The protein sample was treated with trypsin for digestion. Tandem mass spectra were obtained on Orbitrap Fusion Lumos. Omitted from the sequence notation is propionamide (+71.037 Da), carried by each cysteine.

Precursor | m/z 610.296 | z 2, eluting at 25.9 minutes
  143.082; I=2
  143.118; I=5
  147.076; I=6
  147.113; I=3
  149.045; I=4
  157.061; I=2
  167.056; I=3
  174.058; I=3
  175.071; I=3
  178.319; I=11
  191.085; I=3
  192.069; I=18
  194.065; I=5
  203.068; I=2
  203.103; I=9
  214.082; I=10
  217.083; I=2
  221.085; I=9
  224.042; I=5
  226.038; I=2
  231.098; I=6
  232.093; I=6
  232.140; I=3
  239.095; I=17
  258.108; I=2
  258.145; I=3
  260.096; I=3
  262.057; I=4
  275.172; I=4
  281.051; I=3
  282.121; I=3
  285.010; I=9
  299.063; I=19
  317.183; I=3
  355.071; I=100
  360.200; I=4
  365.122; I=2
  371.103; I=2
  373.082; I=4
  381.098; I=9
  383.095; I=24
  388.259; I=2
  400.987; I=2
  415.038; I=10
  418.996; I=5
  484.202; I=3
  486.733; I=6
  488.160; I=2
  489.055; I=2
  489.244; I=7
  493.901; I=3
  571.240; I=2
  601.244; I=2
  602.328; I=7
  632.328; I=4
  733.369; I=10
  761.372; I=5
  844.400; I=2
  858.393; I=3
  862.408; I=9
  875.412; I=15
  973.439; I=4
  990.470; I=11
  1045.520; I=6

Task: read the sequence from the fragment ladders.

For precursor m/z 610.296 and charge 2+: neutral mass 1218.577 Da.

In the y series, reading runs from the C-terminus and begins at water plus a proton (19.018):
y1 147.113: +128.095 = K
y2 275.172: +128.059 = Q
y3 388.259: +113.087 = L/I
y5 632.328: +244.069 = a gap that may be D + E, or M(+15.99) + P (this step gives no order)
y6 761.372: +129.044 = E
y7 875.412: +114.040 = N
y9 1045.520: +170.108 = a gap that may be A + V, or G + L/I (this step gives no order)
From the last y ion to the intact peptide (MH+): 174.06 = tentatively C(+71.04), or S + S

b ions read from the N-terminal end; the starting point is a proton (1.007):
b ion 175.071: +174.064 = tentatively C(+71.04), or S + S
b ion 232.093: +57.022 = G

Joining the ladders at b 232.093 and y 875.412: 113.09 = L/I

Combined: {174.064}GLNE{244.069}LQK. These steps give only the mass of each gap. Each L may be isoleucine.

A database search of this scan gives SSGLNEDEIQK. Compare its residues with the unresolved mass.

SS weighs 174.064, for the gap of 174.064.
DE weighs 244.070, for the gap of 244.069.
Peptide mass: 1218.573 Da (calculated).

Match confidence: firm, 99%
Interpreted peaks: a2 = 147.08; y1 = 147.11; b2-H2O = 157.06; b2 = 175.07; b3-H2O = 214.08; b3 = 232.09; y2-NH3 = 258.15; y2 = 275.17; y3 = 388.26; b6-NH3 = 571.24; y5 = 632.33; y6 = 761.37; y7-NH3 = 858.39; y7 = 875.41; y9 = 1045.52